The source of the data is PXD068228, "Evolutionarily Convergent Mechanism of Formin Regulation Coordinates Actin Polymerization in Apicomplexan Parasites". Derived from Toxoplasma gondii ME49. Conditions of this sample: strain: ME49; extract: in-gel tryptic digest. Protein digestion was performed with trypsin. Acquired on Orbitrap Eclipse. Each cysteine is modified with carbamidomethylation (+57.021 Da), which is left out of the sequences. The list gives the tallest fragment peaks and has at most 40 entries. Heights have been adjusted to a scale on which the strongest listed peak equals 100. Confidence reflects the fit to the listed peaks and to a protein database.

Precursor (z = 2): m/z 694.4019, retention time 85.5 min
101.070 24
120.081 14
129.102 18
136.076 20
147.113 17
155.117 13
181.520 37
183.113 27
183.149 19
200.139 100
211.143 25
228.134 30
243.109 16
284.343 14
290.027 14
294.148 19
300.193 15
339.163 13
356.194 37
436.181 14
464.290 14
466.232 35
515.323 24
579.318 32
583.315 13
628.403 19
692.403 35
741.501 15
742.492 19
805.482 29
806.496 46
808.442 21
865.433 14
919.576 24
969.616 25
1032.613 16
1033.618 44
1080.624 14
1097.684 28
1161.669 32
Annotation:
* 147.113 = y1+ +K
* 294.148 = y2+ +M(ox)
* 466.232 = y4+ +TA
* 579.318 = y5+ +L
* 692.403 = y6+ +I
* 805.482 = y7+ +L
* 1032.613 = y9+ +NL
* 228.134 = b2+ +NL
* 356.194 = b3+ +Q
* 583.315 = b5+ +NL
* 129.102 = y1-H2O+
* 515.323 = y5-CH4SO+
* 628.403 = y6-CH4SO+
* 339.163 = b3-NH3+
* 200.139 = a2+
* 101.070 = imm. Q
ID: NLQNLLILTAM(ox)K
Reliability: 0.99
PTMs: oxidation on M11; Molecular formula: C61H110N16O18S; Monoisotopic mass: 1386.7905 Da; Matched intensity: 47%; Cleavages seen: 8 of 11; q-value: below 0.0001